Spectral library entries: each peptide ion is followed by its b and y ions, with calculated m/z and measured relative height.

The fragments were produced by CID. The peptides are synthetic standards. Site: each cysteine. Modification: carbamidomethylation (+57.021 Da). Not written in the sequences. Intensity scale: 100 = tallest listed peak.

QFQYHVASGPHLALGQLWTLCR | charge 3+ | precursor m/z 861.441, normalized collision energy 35
ion 276.134: 3 b2+
ion 335.150: 6 y2+
ion 352.661: 1 b5++
ion 368.184: 2 y5++
ion 402.195: 6 b6++
ion 404.193: 4 b3+
ion 424.726: 4 y6++
ion 437.714: 2 b7++
ion 448.234: 9 y3+
ion 481.230: 3 b8++
ion 509.741: 3 b9++
ion 517.266: 3 y8++
ion 549.281: 41 y4+
ion 558.267: 7 b10++
ion 567.256: 2 b4+
ion 573.808: 4 y9++
ion 609.327: 5 y10++
ion 626.797: 12 b11++
ion 665.869: 8 y11++
ion 683.339: 22 b12++
ion 704.315: 17 b5+
ion 718.857: 20 b13++
ion 734.398: 6 y12++
ion 735.361: 63 y5+
ion 775.399: 35 b14++
ion 782.924: 14 y13++
ion 803.383: 22 b6+
ion 811.435: 19 y14++
ion 848.445: 38 y6+
ion 854.951: 1 y15++
ion 867.939: 3 b16++
ion 874.421: 6 b7+
ion 890.470: 42 y16++
ion 924.481: 28 b17++
ion 940.004: 33 y17++
ion 961.453: 5 b8+
ion 976.503: 27 y7+
ion 1008.533: 77 y18++
ion 1017.521: 19 b18++
ion 1018.474: 14 b9+
ion 1033.525: 100 y8+
ion 1068.045: 6 b19++
ion 1090.065: 27 y19++
ion 1115.527: 18 b10+
ion 1124.587: 10 b20++
ion 1146.609: 44 y9+
ion 1154.094: 17 y20++
ion 1204.602: 9 b21++
ion 1217.646: 52 y10+
ion 1227.629: 6 y21++
ion 1252.586: 2 b11+
ion 1330.730: 11 y11+
ion 1564.842: 2 y13+

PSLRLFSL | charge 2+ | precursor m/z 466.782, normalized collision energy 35
ion 132.102: 1 y1+
ion 185.092: 16 b2+
ion 219.134: 52 y2+
ion 227.642: 2 b4++
ion 284.184: 5 b5++
ion 298.176: 3 b3+
ion 357.719: 43 b6++
ion 366.202: 8 y3+
ion 374.739: 1 y6++
ion 401.235: 81 b7++
ion 418.255: 2 y7++
ion 454.277: 25 b4+
ion 479.286: 2 y4+
ion 567.361: 27 b5+
ion 635.388: 31 y5+
ion 714.430: 100 b6+
ion 748.472: 68 y6+
ion 801.462: 34 b7+
ion 835.504: 72 y7+

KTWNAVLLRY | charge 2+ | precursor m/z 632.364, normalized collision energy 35
ion 182.081: 5 y1+
ion 230.150: 8 b2+
ion 301.158: 2 b5++
ion 338.182: 35 y2+
ion 350.692: 2 b6++
ion 407.235: 2 b7++
ion 416.229: 5 b3+
ion 424.753: 1 y7++
ion 451.266: 86 y3+
ion 463.777: 8 b8++
ion 517.793: 6 y8++
ion 530.272: 5 b4+
ion 541.827: 90 b9++
ion 564.350: 57 y4+
ion 568.317: 6 y9++
ion 601.309: 19 b5+
ion 663.419: 57 y5+
ion 700.378: 16 b6+
ion 734.456: 48 y6+
ion 813.462: 16 b7+
ion 848.499: 55 y7+
ion 926.546: 17 b8+
ion 1034.578: 92 y8+
ion 1082.647: 4 b9+
ion 1135.626: 100 y9+

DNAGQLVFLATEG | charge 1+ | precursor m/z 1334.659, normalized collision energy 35
ion 637.319: 2 y6+
ion 698.347: 9 b7+
ion 736.388: 2 y7+
ion 845.415: 9 b8+
ion 958.499: 30 b9+
ion 1029.536: 63 b10+
ion 1130.584: 37 b11+
ion 1259.627: 100 b12+

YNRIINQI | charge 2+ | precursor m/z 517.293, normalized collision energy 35
ion 260.160: 10 y2+
ion 278.114: 4 b2+
ion 374.203: 49 y3+
ion 378.740: 3 y6++
ion 387.716: 5 b6++
ion 434.215: 24 b3+
ion 435.761: 7 y7++
ion 451.746: 93 b7++
ion 487.287: 21 y4+
ion 547.299: 24 b4+
ion 600.372: 10 y5+
ion 660.383: 100 b5+
ion 756.473: 10 y6+
ion 774.426: 30 b6+
ion 870.516: 1 y7+
ion 902.484: 14 b7+

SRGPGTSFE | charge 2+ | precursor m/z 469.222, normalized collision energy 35
ion 148.060: 32 y1+
ion 228.122: 1 b5++
ion 244.140: 14 b2+
ion 278.646: 2 b6++
ion 295.129: 69 y2+
ion 301.162: 6 b3+
ion 322.162: 3 b7++
ion 382.161: 52 y3+
ion 395.696: 47 b8++
ion 398.215: 2 b4+
ion 425.706: 1 y8++
ion 455.236: 10 b5+
ion 483.209: 3 y4+
ion 540.230: 1 y5+
ion 556.284: 48 b6+
ion 637.283: 6 y6+
ion 643.316: 81 b7+
ion 694.304: 27 y7+
ion 790.384: 100 b8+

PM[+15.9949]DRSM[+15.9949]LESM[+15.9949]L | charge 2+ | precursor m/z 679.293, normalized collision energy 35
ion 279.137: 14 y2+
ion 360.122: 9 b3+
ion 366.169: 36 y3+
ion 495.212: 9 y4+
ion 496.712: 27 b8++
ion 516.224: 9 b4+
ion 540.228: 32 b9++
ion 608.296: 9 y5+
ion 613.746: 100 b10++
ion 750.291: 23 b6+
ion 863.375: 41 b7+
ion 992.418: 77 b8+
ion 998.465: 9 y8+
ion 1079.450: 18 b9+
ion 1113.491: 9 y9+

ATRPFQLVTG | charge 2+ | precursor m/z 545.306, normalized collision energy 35
ion 177.087: 15 y2+
ion 276.155: 3 y3+
ion 329.193: 5 b3+
ion 389.239: 3 y4+
ion 407.732: 11 b7++
ion 426.246: 2 b4+
ion 457.266: 77 b8++
ion 507.790: 100 b9++
ion 509.788: 3 y9++
ion 517.298: 8 y5+
ion 573.314: 2 b5+
ion 701.373: 6 b6+
ion 761.419: 4 y7+
ion 814.457: 12 b7+
ion 913.525: 51 b8+

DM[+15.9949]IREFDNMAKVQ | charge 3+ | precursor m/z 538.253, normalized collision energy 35
ion 246.145: 7 y2+
ion 263.070: 10 b2+
ion 288.662: 2 y5++
ion 331.152: 1 b5++
ion 345.684: 9 y6++
ion 374.240: 15 y3+
ion 376.154: 4 b3+
ion 403.197: 3 y7++
ion 404.687: 3 b6++
ion 445.277: 100 y4+
ion 462.200: 17 b7++
ion 476.731: 2 y8++
ion 519.221: 38 b8++
ion 576.317: 35 y5+
ion 584.742: 31 b9++
ion 619.303: 14 y10++
ion 620.260: 7 b10++
ion 661.297: 6 b5+
ion 675.845: 38 y11++
ion 684.308: 6 b11++
ion 690.360: 12 y6+
ion 733.842: 27 b12++
ion 805.387: 4 y7+
ion 808.366: 5 b6+
ion 923.393: 9 b7+
ion 1037.436: 9 b8+